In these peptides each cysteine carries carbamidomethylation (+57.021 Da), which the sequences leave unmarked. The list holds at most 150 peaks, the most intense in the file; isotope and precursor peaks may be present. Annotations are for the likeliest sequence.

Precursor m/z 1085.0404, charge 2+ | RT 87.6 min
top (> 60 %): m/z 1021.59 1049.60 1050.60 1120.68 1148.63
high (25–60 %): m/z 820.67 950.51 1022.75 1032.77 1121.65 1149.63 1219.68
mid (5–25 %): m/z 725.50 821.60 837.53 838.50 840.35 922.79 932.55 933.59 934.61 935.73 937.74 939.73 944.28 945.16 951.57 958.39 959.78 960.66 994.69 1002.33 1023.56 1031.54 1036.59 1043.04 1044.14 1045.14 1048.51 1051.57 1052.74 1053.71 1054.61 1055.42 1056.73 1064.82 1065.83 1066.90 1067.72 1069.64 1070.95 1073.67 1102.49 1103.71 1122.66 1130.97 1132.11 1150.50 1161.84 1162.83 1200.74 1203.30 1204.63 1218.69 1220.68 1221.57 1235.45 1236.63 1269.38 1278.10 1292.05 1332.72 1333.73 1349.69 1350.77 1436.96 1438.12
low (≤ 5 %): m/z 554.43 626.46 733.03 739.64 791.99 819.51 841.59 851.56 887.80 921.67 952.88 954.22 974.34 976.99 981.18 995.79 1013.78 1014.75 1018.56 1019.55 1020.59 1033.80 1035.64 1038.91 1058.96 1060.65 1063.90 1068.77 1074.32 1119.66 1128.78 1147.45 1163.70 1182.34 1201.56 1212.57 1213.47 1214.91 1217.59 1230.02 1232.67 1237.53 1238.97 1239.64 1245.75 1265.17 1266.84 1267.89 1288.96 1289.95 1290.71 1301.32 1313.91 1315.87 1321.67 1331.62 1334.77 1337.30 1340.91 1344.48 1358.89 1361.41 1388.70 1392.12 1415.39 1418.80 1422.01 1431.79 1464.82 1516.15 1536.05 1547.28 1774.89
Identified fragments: 820.67 y7 | 821.60 y7 iso1 | 837.53 b7 | 838.50 b7 iso1 | 932.55 b8-18 | 933.59 b8-18 iso1 | 934.61 y8 | 935.73 y8 iso1 | 950.51 b8 | 951.57 b8 iso1 | 1021.59 y9 | 1022.75 y9 iso1 | 1031.54 b9-18 | 1049.60 b9 | 1050.60 b9 iso1 | 1120.68 y10 | 1121.65 y10 iso1 | 1148.63 b10 | 1149.63 b10 iso1 | 1219.68 y11 | 1220.68 y11 iso1 | 1332.72 y12 or b12-17 | 1349.69 b12 | 1350.77 b12 iso1
Top hit: YSPDCTIIVVSNPVDILTY, 0.90
Modified residues: only the fixed ones
Chemical formula: C98H153N21O32S
Calculated monoisotopic mass: 2168.0711 Da
Precursor error: -2.2 ppm
Intensity explained: 53%
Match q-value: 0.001
Protein match: L-lactate dehydrogenase B chain (Ldhb, P16125)
Protein positions: 128-146
Organism: Mus musculus
Neutral mass: 2168.066 Da
Order taken from the database: Y1-I7, P13-Y19

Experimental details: The biological material was derived from Mus musculus. The sample: run type: fraction series; material: brain; extract: whole proteome, in-gel tryptic digest; fraction: 9. The enzyme used for digestion was trypsin. Measured on LTQ Orbitrap (CID). Fragment m/z values are accurate only to about 0.5.